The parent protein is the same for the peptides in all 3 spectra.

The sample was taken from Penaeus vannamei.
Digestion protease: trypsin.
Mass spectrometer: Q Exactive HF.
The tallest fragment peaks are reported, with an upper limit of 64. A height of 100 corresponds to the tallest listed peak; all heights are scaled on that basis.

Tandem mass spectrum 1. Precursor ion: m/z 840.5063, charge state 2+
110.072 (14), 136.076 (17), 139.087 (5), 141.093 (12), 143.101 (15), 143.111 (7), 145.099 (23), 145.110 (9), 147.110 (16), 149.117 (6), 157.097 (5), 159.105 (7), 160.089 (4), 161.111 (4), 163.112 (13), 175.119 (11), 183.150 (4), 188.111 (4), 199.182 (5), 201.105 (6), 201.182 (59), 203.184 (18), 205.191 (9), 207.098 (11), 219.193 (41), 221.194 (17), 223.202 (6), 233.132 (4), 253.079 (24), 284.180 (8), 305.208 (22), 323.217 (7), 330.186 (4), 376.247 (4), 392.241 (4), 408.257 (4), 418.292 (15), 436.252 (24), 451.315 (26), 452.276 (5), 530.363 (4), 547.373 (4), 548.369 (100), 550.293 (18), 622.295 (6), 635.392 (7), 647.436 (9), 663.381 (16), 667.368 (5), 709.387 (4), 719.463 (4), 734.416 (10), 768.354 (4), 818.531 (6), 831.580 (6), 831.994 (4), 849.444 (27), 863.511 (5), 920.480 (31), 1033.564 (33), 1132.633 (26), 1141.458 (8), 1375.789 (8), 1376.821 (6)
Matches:
- [+304.2054]-MNLADALVPK[+304.2054] (secure)
Identified fragments:
110.072 14 unassigned
136.076 17 unassigned
139.087 5 unassigned
141.093 12 unassigned
143.101 15 unassigned
143.111 7 unassigned
145.099 23 unassigned
145.110 9 unassigned
147.110 16 unassigned
149.117 6 unassigned
157.097 5 unassigned
159.105 7 unassigned
160.089 4 unassigned
161.111 4 unassigned
163.112 13 unassigned
175.119 11 unassigned
183.150 4 unassigned
188.111 4 unassigned
199.182 5 unassigned
201.105 6 unassigned
201.182 59 unassigned
203.184 18 unassigned
205.191 9 unassigned
207.098 11 unassigned
219.193 41 unassigned
221.194 17 unassigned
223.202 6 unassigned
233.132 4 unassigned
253.079 24 unassigned
284.180 8 unassigned
305.208 22 unassigned
323.217 7 unassigned
330.186 4 unassigned
376.247 4 unassigned
392.241 4 unassigned
408.257 4 a1
418.292 15 unassigned
436.252 24 b1
451.315 26 y1
452.276 5 unassigned
530.363 4 y2-H2O
547.373 4 unassigned
548.369 100 y2
550.293 18 b2
622.295 6 unassigned
635.392 7 unassigned
647.436 9 y3
663.381 16 b3
667.368 5 unassigned
709.387 4 unassigned
719.463 4 unassigned
734.416 10 b4
768.354 4 unassigned
818.531 6 unassigned
831.580 6 unassigned
831.994 4 precursor-NH3++
849.444 27 b5
863.511 5 unassigned
920.480 31 b6
1033.564 33 b7
1132.633 26 b8
1141.458 8 unassigned
1375.789 8 unassigned
1376.821 6 unassigned

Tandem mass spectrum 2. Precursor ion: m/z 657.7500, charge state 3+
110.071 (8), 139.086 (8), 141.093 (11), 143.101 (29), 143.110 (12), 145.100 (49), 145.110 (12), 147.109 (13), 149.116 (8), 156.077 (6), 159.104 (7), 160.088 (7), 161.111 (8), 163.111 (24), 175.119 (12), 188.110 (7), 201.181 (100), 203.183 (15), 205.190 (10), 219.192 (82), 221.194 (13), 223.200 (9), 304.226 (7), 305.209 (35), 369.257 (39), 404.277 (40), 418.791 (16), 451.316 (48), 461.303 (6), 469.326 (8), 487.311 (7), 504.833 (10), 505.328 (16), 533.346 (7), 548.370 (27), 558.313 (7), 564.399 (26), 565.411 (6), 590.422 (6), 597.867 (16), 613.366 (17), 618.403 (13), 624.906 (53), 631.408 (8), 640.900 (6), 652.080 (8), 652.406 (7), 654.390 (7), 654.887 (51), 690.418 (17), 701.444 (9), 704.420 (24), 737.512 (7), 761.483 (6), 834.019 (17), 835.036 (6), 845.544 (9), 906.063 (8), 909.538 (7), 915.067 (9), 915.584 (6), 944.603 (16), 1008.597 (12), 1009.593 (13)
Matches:
- [+304.2054]-K[+304.2054]VTAGENVIK[+304.2054] (secure)
Identified fragments:
110.071 8 unassigned
139.086 8 unassigned
141.093 11 unassigned
143.101 29 unassigned
143.110 12 unassigned
145.100 49 unassigned
145.110 12 unassigned
147.109 13 unassigned
149.116 8 unassigned
156.077 6 unassigned
159.104 7 unassigned
160.088 7 unassigned
161.111 8 unassigned
163.111 24 unassigned
175.119 12 unassigned
188.110 7 unassigned
201.181 100 unassigned
203.183 15 unassigned
205.190 10 unassigned
219.192 82 unassigned
221.194 13 unassigned
223.200 9 unassigned
304.226 7 unassigned
305.209 35 tag ion
369.257 39 b1++
404.277 40 unassigned
418.791 16 b2++
451.316 48 y1
461.303 6 unassigned
469.326 8 unassigned
487.311 7 unassigned
504.833 10 b4++
505.328 16 unassigned
533.346 7 b5++
548.370 27 unassigned
558.313 7 unassigned
564.399 26 y2
565.411 6 unassigned
590.422 6 unassigned
597.867 16 b6++
613.366 17 unassigned
618.403 13 unassigned
624.906 53 unassigned
631.408 8 unassigned
640.900 6 unassigned
652.080 8 precursor-NH3+++
652.406 7 unassigned
654.390 7 unassigned
654.887 51 b7++
690.418 17 unassigned
701.444 9 unassigned
704.420 24 b8++
737.512 7 b1
761.483 6 unassigned
834.019 17 unassigned
835.036 6 unassigned
845.544 9 unassigned
906.063 8 unassigned
909.538 7 unassigned
915.067 9 unassigned
915.584 6 unassigned
944.603 16 unassigned
1008.597 12 unassigned
1009.593 13 unassigned

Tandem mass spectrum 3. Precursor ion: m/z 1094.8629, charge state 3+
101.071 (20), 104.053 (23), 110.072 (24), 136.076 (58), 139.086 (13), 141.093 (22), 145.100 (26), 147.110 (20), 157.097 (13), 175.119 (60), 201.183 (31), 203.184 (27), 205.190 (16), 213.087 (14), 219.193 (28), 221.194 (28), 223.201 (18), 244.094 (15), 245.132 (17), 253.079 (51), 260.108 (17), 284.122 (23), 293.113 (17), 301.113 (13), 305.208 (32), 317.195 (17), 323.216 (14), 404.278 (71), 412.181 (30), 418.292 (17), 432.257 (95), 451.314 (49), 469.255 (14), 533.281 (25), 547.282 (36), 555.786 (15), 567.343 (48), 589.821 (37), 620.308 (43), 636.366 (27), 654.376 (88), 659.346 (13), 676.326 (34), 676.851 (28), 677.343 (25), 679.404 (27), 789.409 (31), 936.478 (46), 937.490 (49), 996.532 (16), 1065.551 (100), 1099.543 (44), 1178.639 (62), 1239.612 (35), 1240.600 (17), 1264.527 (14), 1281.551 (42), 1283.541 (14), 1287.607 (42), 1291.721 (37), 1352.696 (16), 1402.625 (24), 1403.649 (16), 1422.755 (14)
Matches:
- [+304.2054]-VYSPGEQIIMQGDSADGMYFLEDGTVR (secure)
Identified fragments:
101.071 20 immonium Q
104.053 23 immonium M
110.072 24 unassigned
136.076 58 immonium Y
139.086 13 unassigned
141.093 22 unassigned
145.100 26 unassigned
147.110 20 unassigned
157.097 13 unassigned
175.119 60 y1
201.183 31 unassigned
203.184 27 unassigned
205.190 16 unassigned
213.087 14 unassigned
219.193 28 unassigned
221.194 28 unassigned
223.201 18 unassigned
244.094 15 int. ADG
245.132 17 int. IM
253.079 51 unassigned
260.108 17 int. MQ
284.122 23 int. PGE
293.113 17 unassigned
301.113 13 int. QGD
305.208 32 unassigned
317.195 17 unassigned
323.216 14 unassigned
404.278 71 b1
412.181 30 int. PGEQ
418.292 17 unassigned
432.257 95 y4
451.314 49 unassigned
469.255 14 unassigned
533.281 25 unassigned
547.282 36 y5
555.786 15 unassigned
567.343 48 b2
589.821 37 unassigned
620.308 43 unassigned
636.366 27 b3-H2O
654.376 88 b3
659.346 13 unassigned
676.326 34 y6
676.851 28 unassigned
677.343 25 unassigned
679.404 27 unassigned
789.409 31 y7
936.478 46 y8
937.490 49 b6
996.532 16 unassigned
1065.551 100 b7
1099.543 44 y9
1178.639 62 b8
1239.612 35 unassigned
1240.600 17 unassigned
1264.527 14 unassigned
1281.551 42 unassigned
1283.541 14 unassigned
1287.607 42 y11
1291.721 37 b9
1352.696 16 unassigned
1402.625 24 y12
1403.649 16 unassigned
1422.755 14 b10

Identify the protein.
cAMP-dependent protein kinase type II regulatory subunit (C7M84_015399, A0A3R7Q288).

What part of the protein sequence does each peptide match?
KVTAGENVIK (97-106), MNLADALVPK (211-220), VYSPGEQIIMQGDSADGMYFLEDGTVR (221-247).

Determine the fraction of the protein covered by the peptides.
A total of 47 of 336 residues (14%).